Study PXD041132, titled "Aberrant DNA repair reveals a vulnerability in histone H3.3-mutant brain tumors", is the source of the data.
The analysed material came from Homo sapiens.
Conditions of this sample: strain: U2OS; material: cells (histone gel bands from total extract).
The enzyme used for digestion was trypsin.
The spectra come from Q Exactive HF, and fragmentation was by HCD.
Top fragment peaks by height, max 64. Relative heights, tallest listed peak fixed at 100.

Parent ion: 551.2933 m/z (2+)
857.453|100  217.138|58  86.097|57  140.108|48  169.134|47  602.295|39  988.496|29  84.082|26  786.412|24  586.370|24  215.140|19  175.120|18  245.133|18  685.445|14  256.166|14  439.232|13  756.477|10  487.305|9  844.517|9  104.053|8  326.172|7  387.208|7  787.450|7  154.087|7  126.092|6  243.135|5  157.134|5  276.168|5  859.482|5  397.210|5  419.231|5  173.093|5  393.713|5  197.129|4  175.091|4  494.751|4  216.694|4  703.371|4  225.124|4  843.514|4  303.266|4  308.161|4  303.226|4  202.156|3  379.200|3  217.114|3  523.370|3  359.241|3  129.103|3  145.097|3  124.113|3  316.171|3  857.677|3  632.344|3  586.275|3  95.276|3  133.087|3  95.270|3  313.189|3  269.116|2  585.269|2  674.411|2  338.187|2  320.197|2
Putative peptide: IMAK(prop)YYTR (prob. 0.90)
Modified residues: propionylation on K4; Precursor mass error: +2.9 ppm; Intensity explained: 54%; Cleavages seen: 7 of 7; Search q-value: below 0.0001; Source protein: 26S proteasome non-ATPase regulatory subunit 12 (PSMD12, O00232); Species: Homo sapiens; Neutral mass: 1100.572 Da
Fragment matches:
  86.10 immonium L/I
  104.05 immonium M
  175.12 y1+
  217.14 a2+
  245.13 b2+
  256.17 int AK(prop)
  276.17 y2+
  316.17 b3+
  387.21 int MAK(prop)
  393.71 y5++
  419.23 int AK(prop)Y
  439.23 y3+
  494.75 y7++
  585.27 y4-NH3+
  602.30 y4+
  786.41 y5+
  857.45 y6+
  988.50 y7+